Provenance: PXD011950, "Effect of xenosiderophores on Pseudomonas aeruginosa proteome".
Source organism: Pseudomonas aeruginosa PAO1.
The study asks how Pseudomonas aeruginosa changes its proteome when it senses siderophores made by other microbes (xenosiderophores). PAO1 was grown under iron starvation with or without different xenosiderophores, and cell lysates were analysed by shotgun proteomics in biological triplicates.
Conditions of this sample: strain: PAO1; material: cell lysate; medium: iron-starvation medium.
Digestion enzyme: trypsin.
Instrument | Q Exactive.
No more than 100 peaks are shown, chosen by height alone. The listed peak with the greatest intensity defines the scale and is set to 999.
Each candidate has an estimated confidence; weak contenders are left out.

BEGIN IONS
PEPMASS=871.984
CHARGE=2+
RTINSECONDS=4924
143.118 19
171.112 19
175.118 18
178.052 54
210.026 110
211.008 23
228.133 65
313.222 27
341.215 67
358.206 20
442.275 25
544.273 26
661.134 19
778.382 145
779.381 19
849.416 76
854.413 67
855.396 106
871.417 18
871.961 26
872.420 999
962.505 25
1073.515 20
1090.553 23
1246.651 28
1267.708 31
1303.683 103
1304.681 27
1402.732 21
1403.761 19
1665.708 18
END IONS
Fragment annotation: 358.21 = y(4); 544.27 = y(6); 778.38 = y(8); 849.42 = y(9); 962.51 = y(10); 1090.55 = y(11); 1246.65 = y(13); 1303.68 = y(14); 1402.73 = y(15); 171.11 = b(2); 228.13 = b(3); 341.22 = b(4); 1073.52 = y(11)-NH3; 143.12 = a(2); 313.22 = a(4); 779.38 = y(8) M+1; 1304.68 = y(14) M+1
Proposed sequence: AVGLVGGVQLAPHADGPGK (firm, 99%)
Explained intensity: 32%
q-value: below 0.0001
Neutral mass: 1741.953 Da